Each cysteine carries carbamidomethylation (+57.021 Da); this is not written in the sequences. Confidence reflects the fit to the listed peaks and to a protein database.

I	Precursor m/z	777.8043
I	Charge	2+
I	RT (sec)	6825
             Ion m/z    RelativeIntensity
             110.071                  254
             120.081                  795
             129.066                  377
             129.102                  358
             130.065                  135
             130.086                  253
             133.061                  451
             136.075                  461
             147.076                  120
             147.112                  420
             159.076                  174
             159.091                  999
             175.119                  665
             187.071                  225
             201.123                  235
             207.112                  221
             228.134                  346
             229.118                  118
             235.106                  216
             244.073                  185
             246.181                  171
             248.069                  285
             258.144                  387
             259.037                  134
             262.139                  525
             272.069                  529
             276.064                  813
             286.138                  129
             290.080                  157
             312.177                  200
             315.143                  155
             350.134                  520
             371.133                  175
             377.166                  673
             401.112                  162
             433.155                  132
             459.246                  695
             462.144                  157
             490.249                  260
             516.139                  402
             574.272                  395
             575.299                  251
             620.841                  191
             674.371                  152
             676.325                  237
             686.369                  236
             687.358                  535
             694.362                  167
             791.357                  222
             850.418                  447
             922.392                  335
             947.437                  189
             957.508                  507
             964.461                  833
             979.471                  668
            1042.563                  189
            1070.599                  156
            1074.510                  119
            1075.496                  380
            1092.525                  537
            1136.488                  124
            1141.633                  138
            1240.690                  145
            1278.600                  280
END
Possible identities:
1. ECEDVMDWIN[+0.9840]DK, 99%
Monoisotopic mass: 1553.6014 Da | From protein: Spectrin alpha chain, non-erythrocytic 1 (Sptan1, P16546)
Peak assignments:
- 147.112: y1
- 262.139: y2
- 377.166: y3
- 490.249: y4
- 676.325: y5
- 791.357: y6
- 922.392: y7
- 1136.488: y9
- 290.080: b2
- 129.102: y1-H2O
- 130.086: y1-NH3
- 272.069: b2-H2O
- 401.112: b3-H2O
- 516.139: b4-H2O
- 433.155: internal MDW
- 159.091: immonium W

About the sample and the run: Species: Mus musculus. Experimental condition: genotype: wild type. Digestion enzyme: trypsin. Instrument: Q Exactive Plus, HCD.